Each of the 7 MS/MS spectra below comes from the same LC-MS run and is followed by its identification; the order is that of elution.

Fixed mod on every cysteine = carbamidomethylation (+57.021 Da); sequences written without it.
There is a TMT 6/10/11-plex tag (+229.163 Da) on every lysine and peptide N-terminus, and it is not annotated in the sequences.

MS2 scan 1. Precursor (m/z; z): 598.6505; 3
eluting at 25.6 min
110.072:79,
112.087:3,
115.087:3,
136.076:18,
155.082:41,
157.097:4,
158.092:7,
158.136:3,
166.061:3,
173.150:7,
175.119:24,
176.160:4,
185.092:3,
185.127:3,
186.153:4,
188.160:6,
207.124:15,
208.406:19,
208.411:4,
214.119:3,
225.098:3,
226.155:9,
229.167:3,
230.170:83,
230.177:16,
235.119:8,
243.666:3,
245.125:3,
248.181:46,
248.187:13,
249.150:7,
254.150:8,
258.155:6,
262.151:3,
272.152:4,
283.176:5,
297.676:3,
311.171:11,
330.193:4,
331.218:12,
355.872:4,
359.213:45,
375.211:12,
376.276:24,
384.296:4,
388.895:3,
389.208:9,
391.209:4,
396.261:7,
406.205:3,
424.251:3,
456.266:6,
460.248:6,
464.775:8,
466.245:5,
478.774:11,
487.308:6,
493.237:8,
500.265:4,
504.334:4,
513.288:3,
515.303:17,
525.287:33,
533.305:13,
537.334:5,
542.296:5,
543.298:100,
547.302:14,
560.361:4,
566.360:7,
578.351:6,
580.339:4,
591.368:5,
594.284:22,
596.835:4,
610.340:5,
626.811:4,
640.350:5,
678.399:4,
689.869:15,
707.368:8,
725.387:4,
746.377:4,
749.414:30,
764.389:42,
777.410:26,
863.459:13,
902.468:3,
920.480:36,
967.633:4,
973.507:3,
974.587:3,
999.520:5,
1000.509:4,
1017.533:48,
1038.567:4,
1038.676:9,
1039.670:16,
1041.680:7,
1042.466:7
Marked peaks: 175.119 (y1), 262.151 (y2), 406.205 (y4), 493.237 (y5), 594.284 (y6), 707.368 (y7), 764.389 (y8), 863.459 (y9), 920.480 (y10), 1017.533 (y11), 359.213 (b1), 456.266 (b2), 543.298 (b3), 640.350 (b4), 777.410 (b5), 389.208 (b5++), 466.245 (b7++), 158.092 (y1-NH3), 245.125 (y2-NH3), 746.377 (y8-H2O), 902.468 (y10-H2O), 999.520 (y11-H2O), 1000.509 (y11-NH3), 500.265 (y11-H2O++), 525.287 (b3-H2O), 331.218 (a1), 515.303 (a3), 749.414 (a5), 155.082 (internal PG), 157.097 (internal GV), 185.092 (internal PS), 207.124 (internal PH-CO), 214.119 (internal GVG), 235.119 (internal PH), 254.150 (internal PGV), 311.171 (internal PGVG), 391.209 (internal HPGV), 110.072 (imm. H), 112.087 (imm. R-NH3), 230.170 (intact tag)
Hits:
- EPSPHPGVGLTSGSSR | 0.99
Backbone bonds with an ion: 14 of 15 | Observed mass: 1792.930 Da | Order not fixed by the main ion series: G13-S14

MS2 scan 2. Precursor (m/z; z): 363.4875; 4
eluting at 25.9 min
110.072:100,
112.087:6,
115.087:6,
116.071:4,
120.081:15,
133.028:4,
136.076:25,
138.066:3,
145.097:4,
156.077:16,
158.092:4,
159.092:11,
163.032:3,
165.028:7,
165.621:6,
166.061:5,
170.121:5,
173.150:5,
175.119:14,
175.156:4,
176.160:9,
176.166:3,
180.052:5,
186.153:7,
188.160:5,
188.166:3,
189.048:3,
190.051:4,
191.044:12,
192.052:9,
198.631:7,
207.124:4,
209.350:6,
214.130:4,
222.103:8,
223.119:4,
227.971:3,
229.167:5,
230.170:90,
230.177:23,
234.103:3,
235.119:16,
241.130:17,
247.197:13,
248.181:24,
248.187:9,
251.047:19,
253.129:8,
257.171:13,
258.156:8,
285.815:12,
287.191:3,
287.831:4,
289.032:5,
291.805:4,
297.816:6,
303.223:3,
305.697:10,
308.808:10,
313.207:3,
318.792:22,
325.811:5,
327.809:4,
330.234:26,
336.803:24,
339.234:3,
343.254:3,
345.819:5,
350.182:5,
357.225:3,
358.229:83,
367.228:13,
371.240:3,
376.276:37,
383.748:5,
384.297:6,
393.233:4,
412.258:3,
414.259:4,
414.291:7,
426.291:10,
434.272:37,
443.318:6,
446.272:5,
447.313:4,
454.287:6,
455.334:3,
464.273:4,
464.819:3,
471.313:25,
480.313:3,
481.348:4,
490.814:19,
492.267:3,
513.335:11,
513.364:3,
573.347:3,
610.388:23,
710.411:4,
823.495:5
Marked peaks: 376.276 (y1), 513.335 (y2), 257.171 (y2++), 610.388 (y3), 305.697 (y3++), 383.748 (y4++), 434.272 (y5++), 490.814 (y6++), 358.229 (b1), 471.313 (b2), 454.287 (b2-NH3), 330.234 (a1), 443.318 (a2), 371.240 (internal LTR), 492.267 (internal TRPH), 110.072 (imm. H), 112.087 (imm. R-NH3), 230.170 (intact tag)
Hits:
- QLLTRPHK | 0.99
Backbone bonds with an ion: 7 of 7 | Observed mass: 1449.921 Da | Order not fixed by the main ion series: none

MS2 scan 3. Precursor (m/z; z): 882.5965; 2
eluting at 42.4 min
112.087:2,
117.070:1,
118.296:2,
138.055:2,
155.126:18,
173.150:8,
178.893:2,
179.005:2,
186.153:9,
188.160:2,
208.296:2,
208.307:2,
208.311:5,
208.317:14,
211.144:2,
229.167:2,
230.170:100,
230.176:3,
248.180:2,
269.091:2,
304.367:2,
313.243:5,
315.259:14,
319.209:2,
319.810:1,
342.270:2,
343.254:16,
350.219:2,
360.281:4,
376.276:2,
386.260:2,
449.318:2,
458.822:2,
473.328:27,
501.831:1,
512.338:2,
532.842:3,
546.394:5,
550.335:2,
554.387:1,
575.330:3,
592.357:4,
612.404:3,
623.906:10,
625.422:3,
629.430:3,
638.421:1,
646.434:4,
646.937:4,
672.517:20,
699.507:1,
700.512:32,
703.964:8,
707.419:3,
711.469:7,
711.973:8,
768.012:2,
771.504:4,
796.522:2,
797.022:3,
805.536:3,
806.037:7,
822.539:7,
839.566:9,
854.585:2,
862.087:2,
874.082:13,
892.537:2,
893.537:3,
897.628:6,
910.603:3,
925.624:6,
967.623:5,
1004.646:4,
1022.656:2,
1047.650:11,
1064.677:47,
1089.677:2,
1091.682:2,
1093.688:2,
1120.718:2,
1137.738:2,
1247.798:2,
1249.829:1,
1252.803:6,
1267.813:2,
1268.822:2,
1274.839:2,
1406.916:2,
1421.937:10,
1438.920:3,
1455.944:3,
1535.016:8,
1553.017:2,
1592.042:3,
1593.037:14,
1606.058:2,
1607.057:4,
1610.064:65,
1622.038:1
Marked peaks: 376.276 (y1), 473.328 (y2), 629.430 (y3), 839.566 (y5), 910.603 (y6), 967.623 (y7), 1064.677 (y8), 532.842 (y8++), 1421.937 (y9), 711.469 (y9++), 343.254 (b1), 700.512 (b2), 854.585 (b4), 925.624 (b5), 646.434 (b8++), 612.404 (y3-NH3), 822.539 (y5-NH3), 1047.650 (y8-NH3), 1274.839 (b8-NH3), 315.259 (a1), 672.517 (a2), 897.628 (a5), 874.082 (prec-NH3++), 512.338 (internal KPG), 592.357 (internal PGAPLR), 112.087 (imm. R-NH3), 230.170 (intact tag), 646.937 (b8++ isotope), 711.973 (y9++ isotope)
Hits:
- LKPGAPLRPK | 0.99
Backbone bonds with an ion: 8 of 9 | Observed mass: 1763.178 Da | Order not fixed by the main ion series: P6-L7

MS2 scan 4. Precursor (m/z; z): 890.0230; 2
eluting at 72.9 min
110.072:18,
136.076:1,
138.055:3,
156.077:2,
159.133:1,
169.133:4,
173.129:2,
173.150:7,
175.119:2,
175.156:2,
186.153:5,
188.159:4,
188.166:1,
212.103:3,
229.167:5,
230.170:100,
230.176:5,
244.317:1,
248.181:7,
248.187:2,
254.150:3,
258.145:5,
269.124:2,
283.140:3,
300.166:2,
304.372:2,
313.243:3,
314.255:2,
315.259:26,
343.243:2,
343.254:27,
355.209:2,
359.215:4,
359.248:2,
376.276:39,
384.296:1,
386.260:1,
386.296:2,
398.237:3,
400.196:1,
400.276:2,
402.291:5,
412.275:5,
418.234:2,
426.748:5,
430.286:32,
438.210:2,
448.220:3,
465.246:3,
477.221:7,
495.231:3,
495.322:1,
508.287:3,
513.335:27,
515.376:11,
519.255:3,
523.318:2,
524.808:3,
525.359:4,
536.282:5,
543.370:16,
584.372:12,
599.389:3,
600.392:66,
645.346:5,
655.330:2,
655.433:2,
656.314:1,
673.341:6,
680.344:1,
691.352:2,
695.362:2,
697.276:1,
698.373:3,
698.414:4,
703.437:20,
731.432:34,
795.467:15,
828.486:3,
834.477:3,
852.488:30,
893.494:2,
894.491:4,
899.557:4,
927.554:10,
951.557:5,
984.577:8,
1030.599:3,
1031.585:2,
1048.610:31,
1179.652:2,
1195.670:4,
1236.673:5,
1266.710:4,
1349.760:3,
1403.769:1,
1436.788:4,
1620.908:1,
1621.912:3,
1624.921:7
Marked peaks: 376.276 (y1), 513.335 (y2), 584.372 (y3), 698.414 (y4), 795.467 (y5), 852.488 (y6), 426.748 (y6++), 951.557 (y7), 1048.610 (y8), 524.808 (y8++), 1179.652 (y9), 1236.673 (y10), 1349.760 (y11), 1436.788 (y12), 343.254 (b1), 430.286 (b2), 543.370 (b3), 600.392 (b4), 731.432 (b5), 828.486 (b6), 927.554 (b7), 984.577 (b8), 1195.670 (b10), 1266.710 (b11), 1403.769 (b12), 359.248 (y1-NH3), 495.322 (y2-H2O), 418.234 (y6-NH3++), 1031.585 (y8-NH3), 412.275 (b2-H2O), 525.359 (b3-H2O), 315.259 (a1), 402.291 (a2), 515.376 (a3), 703.437 (a5), 899.557 (a7), 212.103 (internal PN), 254.150 (internal PVG), 258.145 (internal SLG), 269.124 (internal GPN), 283.140 (internal PNA), 465.246 (internal PVGPN), 536.282 (internal PVGPNA), 110.072 (imm. H), 230.170 (intact tag)
Hits:
- ISLGMPVGPNAHK | 0.99
Backbone bonds with an ion: 12 of 12 | Observed mass: 1778.031 Da | Order not fixed by the main ion series: none

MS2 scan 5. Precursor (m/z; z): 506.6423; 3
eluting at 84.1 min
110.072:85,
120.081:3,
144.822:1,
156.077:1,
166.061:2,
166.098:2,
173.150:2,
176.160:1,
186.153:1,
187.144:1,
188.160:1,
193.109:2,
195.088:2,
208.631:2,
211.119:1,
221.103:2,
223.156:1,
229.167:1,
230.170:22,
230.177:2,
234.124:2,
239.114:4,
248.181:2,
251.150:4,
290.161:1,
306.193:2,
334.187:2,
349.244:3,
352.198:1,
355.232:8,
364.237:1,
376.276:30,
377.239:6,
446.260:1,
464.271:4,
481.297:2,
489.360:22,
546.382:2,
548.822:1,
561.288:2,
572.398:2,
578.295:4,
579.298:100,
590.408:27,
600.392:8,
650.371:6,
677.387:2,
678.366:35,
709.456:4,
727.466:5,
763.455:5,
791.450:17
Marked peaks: 376.276 (y1), 489.360 (y2), 590.408 (y3), 727.466 (y4), 364.237 (y4++), 377.239 (b1), 464.271 (b2), 579.298 (b3), 678.366 (b4), 791.450 (b5), 572.398 (y3-H2O), 709.456 (y4-H2O), 355.232 (y4-H2O++), 446.260 (b2-H2O), 561.288 (b3-H2O), 349.244 (a1), 650.371 (a4), 763.455 (a5), 211.119 (internal HT-CO), 221.103 (internal HT-H2O), 223.156 (internal LH-CO), 239.114 (internal HT), 251.150 (internal LH), 334.187 (internal LHT-H2O), 352.198 (internal LHT), 110.072 (imm. H), 120.081 (imm. F), 230.170 (intact tag)
Hits:
- FSDVLHTIK | 0.99
Backbone bonds with an ion: 8 of 8 | Observed mass: 1516.905 Da | Order not fixed by the main ion series: none

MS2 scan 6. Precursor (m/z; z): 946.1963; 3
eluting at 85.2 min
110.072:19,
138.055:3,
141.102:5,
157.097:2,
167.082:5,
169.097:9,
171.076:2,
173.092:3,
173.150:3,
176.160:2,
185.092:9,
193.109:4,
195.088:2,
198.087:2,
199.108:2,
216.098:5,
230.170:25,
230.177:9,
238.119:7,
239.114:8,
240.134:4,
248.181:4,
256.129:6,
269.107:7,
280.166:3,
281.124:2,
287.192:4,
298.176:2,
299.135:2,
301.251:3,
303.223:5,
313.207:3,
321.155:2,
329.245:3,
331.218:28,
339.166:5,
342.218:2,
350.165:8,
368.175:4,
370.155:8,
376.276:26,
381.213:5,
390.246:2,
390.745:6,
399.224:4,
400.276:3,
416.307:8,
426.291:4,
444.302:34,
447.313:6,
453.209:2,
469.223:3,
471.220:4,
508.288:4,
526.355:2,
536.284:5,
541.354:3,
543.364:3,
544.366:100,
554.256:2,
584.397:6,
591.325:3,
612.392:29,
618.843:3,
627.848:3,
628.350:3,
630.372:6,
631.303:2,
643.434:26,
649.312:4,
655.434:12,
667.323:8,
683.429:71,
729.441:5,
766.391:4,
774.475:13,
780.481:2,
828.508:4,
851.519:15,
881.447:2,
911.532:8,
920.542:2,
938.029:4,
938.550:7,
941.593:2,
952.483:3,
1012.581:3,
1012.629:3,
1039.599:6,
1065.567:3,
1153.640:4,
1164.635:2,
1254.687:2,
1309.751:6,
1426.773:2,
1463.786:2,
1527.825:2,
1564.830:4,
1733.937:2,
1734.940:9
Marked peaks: 376.276 (y1), 447.313 (y2), 544.366 (y3), 643.434 (y4), 774.475 (y5), 911.532 (y6), 1012.581 (y7), 1309.751 (y10), 331.218 (b1), 444.302 (b2), 541.354 (b3), 612.392 (b4), 683.429 (b5), 780.481 (b6), 851.519 (b7), 938.550 (b8), 1039.599 (b9), 1153.640 (b10), 1254.687 (b11), 1426.773 (b13), 1527.825 (b14), 526.355 (y3-H2O), 426.291 (b2-H2O), 920.542 (b8-H2O), 303.223 (a1), 416.307 (a2), 584.397 (a4), 655.434 (a5), 141.102 (internal PA-CO), 157.097 (internal PS-CO), 167.082 (internal PS-H2O), 169.097 (internal PA), 173.092 (internal TA), 185.092 (internal PS), 198.087 (internal TN-H2O), 199.108 (internal TP), 216.098 (internal TN), 238.119 (internal PAS-H2O), 239.114 (internal TH), 240.134 (internal PAA), 256.129 (internal PAS), 269.107 (internal HM), 280.166 (internal PSL-H2O), 298.176 (internal PSL), 368.175 (internal HMV), 370.155 (internal THM), 399.224 (internal TPSL), 469.223 (internal THMV), 471.220 (internal PASTN), 536.284 (internal PSLTH), 667.323 (internal PSLTHM), 110.072 (imm. H), 230.170 (intact tag)
Hits:
- TLPAAPASTNTTATPSLTHMVPAK | 0.99
Backbone bonds with an ion: 20 of 23 | Observed mass: 2835.567 Da | Order not fixed by the main ion series: T12-A13, P15-L17

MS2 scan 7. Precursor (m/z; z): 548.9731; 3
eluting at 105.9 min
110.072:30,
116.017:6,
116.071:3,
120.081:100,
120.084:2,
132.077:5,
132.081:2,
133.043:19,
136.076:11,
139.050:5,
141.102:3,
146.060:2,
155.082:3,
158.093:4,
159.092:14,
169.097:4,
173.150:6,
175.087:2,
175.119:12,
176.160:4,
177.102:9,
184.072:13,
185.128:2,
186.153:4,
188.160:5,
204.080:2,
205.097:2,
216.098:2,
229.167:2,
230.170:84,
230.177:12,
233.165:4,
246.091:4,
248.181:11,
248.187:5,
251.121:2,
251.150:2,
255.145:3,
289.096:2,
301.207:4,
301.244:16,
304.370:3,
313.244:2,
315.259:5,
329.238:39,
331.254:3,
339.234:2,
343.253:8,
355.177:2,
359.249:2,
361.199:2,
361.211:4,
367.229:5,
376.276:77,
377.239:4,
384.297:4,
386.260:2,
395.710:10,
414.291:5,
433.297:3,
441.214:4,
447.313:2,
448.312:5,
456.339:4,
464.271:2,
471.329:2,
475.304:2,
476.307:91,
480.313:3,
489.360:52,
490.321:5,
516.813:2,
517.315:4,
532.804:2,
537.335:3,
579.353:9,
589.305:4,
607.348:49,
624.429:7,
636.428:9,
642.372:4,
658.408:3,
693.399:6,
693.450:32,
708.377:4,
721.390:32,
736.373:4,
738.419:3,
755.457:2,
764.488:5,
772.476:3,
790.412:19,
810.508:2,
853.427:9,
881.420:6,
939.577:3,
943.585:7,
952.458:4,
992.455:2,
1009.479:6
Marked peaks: 376.276 (y1), 489.360 (y2), 636.428 (y3), 693.450 (y4), 764.488 (y5), 329.238 (b1), 476.307 (b2), 607.348 (b3), 721.390 (b4), 881.420 (b5), 952.458 (b6), 1009.479 (b7), 359.249 (y1-NH3), 992.455 (b7-NH3), 301.244 (a1), 448.312 (a2), 579.353 (a3), 693.399 (a4), 853.427 (a5), 177.102 (internal GF-CO), 205.097 (internal GF), 246.091 (internal MN), 289.096 (internal CAG), 120.081 (imm. F), 133.043 (imm. C(cam)), 230.170 (intact tag)
Hits:
- VFMNCAGFLK | 0.99
Backbone bonds with an ion: 9 of 9 | Observed mass: 1643.897 Da | Order not fixed by the main ion series: none

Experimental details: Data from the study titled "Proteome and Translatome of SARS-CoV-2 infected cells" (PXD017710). The material is from Homo sapiens. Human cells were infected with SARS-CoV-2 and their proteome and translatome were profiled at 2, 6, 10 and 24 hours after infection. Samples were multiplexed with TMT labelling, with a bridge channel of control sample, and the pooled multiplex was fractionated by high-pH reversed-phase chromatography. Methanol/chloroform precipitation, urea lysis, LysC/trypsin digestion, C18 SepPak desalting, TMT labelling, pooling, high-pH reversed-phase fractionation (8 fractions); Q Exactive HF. Sample details: run type: fraction series; material: cells; fraction: 8. Cleaved with trypsin. These are HCD spectra acquired on Q Exactive HF.